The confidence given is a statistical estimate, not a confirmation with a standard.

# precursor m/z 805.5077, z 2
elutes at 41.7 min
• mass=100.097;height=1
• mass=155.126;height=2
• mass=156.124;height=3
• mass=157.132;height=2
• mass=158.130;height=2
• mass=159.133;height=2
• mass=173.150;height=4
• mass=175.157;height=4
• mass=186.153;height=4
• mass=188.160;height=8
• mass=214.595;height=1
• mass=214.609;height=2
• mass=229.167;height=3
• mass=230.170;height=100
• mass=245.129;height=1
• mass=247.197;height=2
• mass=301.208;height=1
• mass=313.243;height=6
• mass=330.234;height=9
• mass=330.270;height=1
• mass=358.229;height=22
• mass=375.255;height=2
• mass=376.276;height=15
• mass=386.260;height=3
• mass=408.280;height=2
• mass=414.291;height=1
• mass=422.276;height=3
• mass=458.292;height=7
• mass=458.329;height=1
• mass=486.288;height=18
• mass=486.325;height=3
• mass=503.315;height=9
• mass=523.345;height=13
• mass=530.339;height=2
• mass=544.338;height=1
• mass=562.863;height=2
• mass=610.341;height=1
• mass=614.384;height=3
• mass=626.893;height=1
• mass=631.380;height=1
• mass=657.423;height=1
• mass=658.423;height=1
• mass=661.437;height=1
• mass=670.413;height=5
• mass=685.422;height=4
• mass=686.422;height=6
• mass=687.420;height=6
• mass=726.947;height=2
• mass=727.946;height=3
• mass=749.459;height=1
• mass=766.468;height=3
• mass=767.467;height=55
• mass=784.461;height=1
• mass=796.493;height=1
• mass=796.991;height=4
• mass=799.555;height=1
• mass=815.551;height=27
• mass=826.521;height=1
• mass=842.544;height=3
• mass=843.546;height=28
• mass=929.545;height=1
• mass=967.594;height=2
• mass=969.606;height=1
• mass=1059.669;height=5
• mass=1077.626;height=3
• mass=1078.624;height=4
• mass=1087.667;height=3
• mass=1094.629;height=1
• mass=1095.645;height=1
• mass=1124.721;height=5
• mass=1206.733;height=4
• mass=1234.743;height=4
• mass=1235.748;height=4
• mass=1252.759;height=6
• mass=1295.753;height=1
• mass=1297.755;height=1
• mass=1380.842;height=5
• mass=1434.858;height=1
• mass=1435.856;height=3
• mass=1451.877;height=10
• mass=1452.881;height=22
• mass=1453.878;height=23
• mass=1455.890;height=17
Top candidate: (tmt)-QQK(tmt)PFFK(tmt)
Est. probability: 99%
Modified residues: a TMT 6/10/11-plex tag on the N-terminus, a TMT 6/10/11-plex tag on K3 and a TMT 6/10/11-plex tag on K7 | Elemental formula: C69[13C]12H127N14[15N]3O16 | Precursor error: +3.0 ppm | Protein match: Titin (Ttn, A2ASS6) | Residues: 1706-1712 | Taxon: Mus musculus
Fragment matches:
230.170: intact tag
245.129: internal-PF
330.234: a_1
358.229: b_1
376.276: y_1
458.292: a_2
458.329: internal-QK(tmt)-CO
486.288: b_2
486.325: internal-QK(tmt)
523.345: y_2
544.338: b_5++
562.863: y_5++
626.893: y_6++
670.413: y_3
749.459: y_4-H2O
767.467: y_4
796.493: p-H2O++
796.991: p-NH3++
815.551: a_3
826.521: b_3-NH3
843.546: b_3
1059.669: a_5
1087.667: b_5
1124.721: y_5
1206.733: a_6
1234.743: b_6
1235.748: y_6-NH3

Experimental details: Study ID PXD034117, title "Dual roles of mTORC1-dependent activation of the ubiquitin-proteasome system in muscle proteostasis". Biological source: Mus musculus. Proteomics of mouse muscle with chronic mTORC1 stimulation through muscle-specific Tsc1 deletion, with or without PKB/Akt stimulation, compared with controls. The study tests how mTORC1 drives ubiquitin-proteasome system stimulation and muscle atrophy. Experimental condition: material: skeletal muscle. Proteins were cut into peptides with trypsin. The mass spectrometer used for acquisition was Q Exactive HF.